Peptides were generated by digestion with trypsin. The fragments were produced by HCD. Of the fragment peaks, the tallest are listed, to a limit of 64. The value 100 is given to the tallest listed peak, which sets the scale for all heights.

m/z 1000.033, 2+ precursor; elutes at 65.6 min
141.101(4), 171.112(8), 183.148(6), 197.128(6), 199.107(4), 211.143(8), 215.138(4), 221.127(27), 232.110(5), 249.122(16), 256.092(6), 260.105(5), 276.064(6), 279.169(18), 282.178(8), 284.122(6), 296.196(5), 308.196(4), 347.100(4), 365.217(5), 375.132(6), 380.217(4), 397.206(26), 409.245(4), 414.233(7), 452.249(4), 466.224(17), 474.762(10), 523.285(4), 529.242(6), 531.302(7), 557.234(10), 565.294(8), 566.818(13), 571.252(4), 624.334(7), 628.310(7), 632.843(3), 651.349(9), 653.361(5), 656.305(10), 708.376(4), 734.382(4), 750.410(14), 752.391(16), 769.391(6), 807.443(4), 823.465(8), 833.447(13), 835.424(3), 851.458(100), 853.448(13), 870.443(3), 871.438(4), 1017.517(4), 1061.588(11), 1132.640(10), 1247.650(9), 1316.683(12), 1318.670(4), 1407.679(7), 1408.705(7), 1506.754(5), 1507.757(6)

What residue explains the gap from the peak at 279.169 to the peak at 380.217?
The residue mass of threonine (T) is 101.048, which matches the gap of 101.048.

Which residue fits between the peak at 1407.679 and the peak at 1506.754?
Observed 99.075, residue mass 99.068, matched to valine (V).

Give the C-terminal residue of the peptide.
That is leucine or isoleucine (L/I).

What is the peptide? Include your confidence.
TPPLGSAQVPLADC(+57.02)VLTFL (0.99)

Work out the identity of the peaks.
a2 at 171.112, b2 at 199.107, y2 at 279.169, internal PLA at 282.178, internal PPL at 308.196, internal ADC(+57.02) at 347.100, internal PPLG at 365.217, internal DC(+57.02)V at 375.132, y3 at 380.217, internal PLAD at 397.206, b4 at 409.245, internal PPLGS at 452.249, internal PPLGSA at 523.285, internal PLADC(+57.02) at 557.234, b7 at 624.334, internal PLADC(+57.02)V at 656.305, b8-18 at 734.382, b8 at 752.391, a9 at 823.465, b9-18 at 833.447, b9 at 851.458, b11 at 1061.588, b12 at 1132.640, b13 at 1247.650, b14 at 1407.679, b15 at 1506.754, b15 13C at 1507.757

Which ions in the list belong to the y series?
y2 and y3.

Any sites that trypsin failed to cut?
None present.